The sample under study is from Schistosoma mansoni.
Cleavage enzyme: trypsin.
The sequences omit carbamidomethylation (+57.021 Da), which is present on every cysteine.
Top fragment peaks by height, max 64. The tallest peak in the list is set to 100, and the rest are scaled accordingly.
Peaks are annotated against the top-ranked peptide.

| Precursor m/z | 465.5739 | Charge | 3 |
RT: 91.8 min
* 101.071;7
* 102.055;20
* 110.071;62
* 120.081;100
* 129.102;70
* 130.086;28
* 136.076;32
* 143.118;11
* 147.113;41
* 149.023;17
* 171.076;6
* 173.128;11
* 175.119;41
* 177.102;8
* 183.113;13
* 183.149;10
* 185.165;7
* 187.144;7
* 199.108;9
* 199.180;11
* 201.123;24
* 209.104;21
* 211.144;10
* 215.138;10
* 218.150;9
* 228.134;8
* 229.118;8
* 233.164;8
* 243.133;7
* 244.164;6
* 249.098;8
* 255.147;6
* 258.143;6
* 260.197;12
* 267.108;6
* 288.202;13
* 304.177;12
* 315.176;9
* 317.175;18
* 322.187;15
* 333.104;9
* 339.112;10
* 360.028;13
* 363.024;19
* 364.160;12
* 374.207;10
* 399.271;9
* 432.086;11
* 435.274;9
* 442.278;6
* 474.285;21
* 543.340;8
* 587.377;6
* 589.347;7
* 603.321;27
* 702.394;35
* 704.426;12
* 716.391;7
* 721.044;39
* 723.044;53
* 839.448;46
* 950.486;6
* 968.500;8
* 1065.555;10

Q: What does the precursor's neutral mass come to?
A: The m/z less the proton mass (1.00728), all multiplied by 3, is 1393.700 Da.

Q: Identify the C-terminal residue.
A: R (arginine).

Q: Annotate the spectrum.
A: 175.119 y1, 288.202 y2, 474.285 y3, 603.321 y4, 702.394 y5, 839.448 y6, 968.500 y7, 1065.555 y8, 950.486 y7-H2O, 102.055 a1, 364.160 PEH internal, 110.071 imm. H

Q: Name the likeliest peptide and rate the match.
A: ESLPEHVEWLR
Reliability: 99%

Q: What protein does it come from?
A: Adenylyl cyclase-associated protein (A0A3Q0KRF1), residues 266 to 276 (other genes whose proteins hold it: 1).

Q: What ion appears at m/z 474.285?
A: m/z 474.285 is y3: the last 3 residues (WLR), charge 1+.

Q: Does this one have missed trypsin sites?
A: Zero.